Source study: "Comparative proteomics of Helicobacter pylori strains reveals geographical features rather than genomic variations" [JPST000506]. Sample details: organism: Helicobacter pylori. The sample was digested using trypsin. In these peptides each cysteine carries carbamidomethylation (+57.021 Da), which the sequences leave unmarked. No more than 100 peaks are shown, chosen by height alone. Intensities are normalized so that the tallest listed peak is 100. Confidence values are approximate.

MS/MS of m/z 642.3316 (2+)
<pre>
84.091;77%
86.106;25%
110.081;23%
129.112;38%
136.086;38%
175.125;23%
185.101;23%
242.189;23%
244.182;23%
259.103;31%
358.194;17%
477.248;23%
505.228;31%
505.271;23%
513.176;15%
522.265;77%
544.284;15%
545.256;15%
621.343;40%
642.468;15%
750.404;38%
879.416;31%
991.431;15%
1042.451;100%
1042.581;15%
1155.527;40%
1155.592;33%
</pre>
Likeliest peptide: KLYEEVPSYR
ID confidence: 0.99
Modifications: none
Theoretical neutral mass: 1282.6558 Da
Precursor mass error: -5.5 ppm
Share of listed intensity explained: 50%
Precursor neutral mass: 1282.649 Da
Residues whose order the peaks leave open: P7-Y9
Ion assignments:
129.112: immonium R
175.125: y1
242.189: b2
505.228: y4-NH3
522.265: y4
621.343: y5
750.404: y6
879.416: y7
1042.451: y8
1155.592: y9